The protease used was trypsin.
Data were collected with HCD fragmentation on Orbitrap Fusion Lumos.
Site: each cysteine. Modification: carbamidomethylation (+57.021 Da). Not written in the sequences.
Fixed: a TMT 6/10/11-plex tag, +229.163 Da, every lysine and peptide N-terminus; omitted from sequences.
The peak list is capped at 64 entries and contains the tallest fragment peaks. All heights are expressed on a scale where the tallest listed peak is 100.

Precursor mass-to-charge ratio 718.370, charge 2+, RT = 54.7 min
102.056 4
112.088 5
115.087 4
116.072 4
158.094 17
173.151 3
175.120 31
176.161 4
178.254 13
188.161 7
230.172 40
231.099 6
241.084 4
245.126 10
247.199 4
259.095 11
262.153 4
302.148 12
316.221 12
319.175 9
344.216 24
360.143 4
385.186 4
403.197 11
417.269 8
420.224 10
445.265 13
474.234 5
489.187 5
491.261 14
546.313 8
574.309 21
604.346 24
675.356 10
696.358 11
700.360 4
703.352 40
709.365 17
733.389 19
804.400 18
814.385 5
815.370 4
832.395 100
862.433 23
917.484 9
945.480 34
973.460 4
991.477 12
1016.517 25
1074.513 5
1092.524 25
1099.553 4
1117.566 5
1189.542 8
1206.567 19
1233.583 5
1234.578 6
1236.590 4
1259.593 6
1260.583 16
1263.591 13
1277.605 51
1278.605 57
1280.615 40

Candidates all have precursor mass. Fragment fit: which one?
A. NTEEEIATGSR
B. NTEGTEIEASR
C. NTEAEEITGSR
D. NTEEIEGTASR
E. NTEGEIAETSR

Option A.

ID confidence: firm
Peaks accounted for: 102.056: immonium E | 112.088: immonium R-NH3 | 158.094: y1-NH3 | 175.120: y1 | 230.172: whole tag | 231.099: int. TE | 241.084: int. EE-H2O | 245.126: y2-NH3 | 259.095: int. EE | 262.153: y2 | 302.148: y3-NH3 | 316.221: a1 | 319.175: y3 | 344.216: b1 | 360.143: int. TEE | 403.197: y4-NH3 | 417.269: a2 | 420.224: y4 | 445.265: b2 | 474.234: y5-NH3 | 489.187: int. TEEE | 491.261: y5 | 546.313: a3 | 574.309: b3 | 604.346: y6 | 675.356: a4 | 703.352: b4 | 709.365: precursor-H2O²⁺ | 733.389: y7 | 804.400: a5 | 814.385: b5-H2O | 815.370: b5-NH3 | 832.395: b5 | 862.433: y8 | 917.484: a6 | 945.480: b6 | 973.460: y9-H2O | 991.477: y9 | 1016.517: b7 | 1074.513: y10-H2O | 1092.524: y10 | 1099.553: b8-H2O | 1117.566: b8